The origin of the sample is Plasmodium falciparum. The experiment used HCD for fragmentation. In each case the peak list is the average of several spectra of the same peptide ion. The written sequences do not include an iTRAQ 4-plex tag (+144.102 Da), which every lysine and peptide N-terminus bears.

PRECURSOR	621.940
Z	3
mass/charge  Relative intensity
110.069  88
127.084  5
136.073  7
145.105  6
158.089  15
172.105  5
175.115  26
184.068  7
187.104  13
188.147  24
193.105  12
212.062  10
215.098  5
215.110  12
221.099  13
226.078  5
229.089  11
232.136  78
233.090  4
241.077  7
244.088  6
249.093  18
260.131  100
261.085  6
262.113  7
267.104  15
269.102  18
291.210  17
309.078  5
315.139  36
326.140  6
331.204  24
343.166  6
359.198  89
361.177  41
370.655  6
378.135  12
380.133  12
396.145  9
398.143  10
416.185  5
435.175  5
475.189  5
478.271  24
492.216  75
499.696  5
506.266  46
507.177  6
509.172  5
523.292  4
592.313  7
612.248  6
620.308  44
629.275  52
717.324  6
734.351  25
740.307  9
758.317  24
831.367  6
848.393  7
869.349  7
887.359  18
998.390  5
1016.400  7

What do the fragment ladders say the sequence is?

With a charge of 3+, the precursor at m/z 621.940 amounts to 1862.798 Da as a neutral molecule.

Stepping through the y ions from the C-terminus, beginning from water plus a proton (19.018):
y1 175.115: +156.097 = R
y2 232.136: +57.021 = G
y3 361.177: +129.041 = E
y4 492.216: +131.039 = M
y5 629.275: +137.059 = H
y6 758.317: +129.042 = E
y7 887.359: +129.042 = E
y8 1016.400: +129.041 = E
Subtracting the last y ion from MH+: 847.41 = residues left unassigned

From the N-terminus, the b series, with one proton (1.007) as its origin:
b1 260.131: +259.124 = D with the terminal +144.10
b2 359.198: +99.067 = V
b3 506.266: +147.068 = F
b4 620.308: +114.042 = N
b5 734.351: +114.043 = N
b6 848.393: +114.042 = N

DVFNNNEEEHMEGR matches; calculated mass 1862.798 Da.

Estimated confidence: 99%
Fragment annotation: 110.069: imm(H), 145.105: cleaved tag, 158.089: y1-17, 175.115: y1, 215.110: y2-17, 226.078: NE-18 internal, 229.089: NN internal, 232.136: y2, 233.090: ME-28 internal, 244.088: NE internal, 249.093: EH-18 internal, 260.131: b1, 261.085: ME internal, 262.113: FN internal, 267.104: EH internal, 269.102: HM internal, 315.139: y5^2+, 331.204: a2, 343.166: y3-18, 359.198: b2, 361.177: y3, 370.655: y6-18^2+, 378.135: EEH-18 internal, 380.133: EHM-18 internal, 396.145: EEH internal, 398.143: EHM internal, 435.175: y7-18^2+, 475.189: y4-17, 478.271: a3, 492.216: y4, 499.696: y8-18^2+, 506.266: b3, 592.313: a4, 612.248: y5-17, 620.308: b4, 629.275: y5, 717.324: b5-17, 734.351: b5, 740.307: y6-18, 758.317: y6, 831.367: b6-17, 848.393: b6, 869.349: y7-18, 887.359: y7, 998.390: y8-18, 1016.400: y8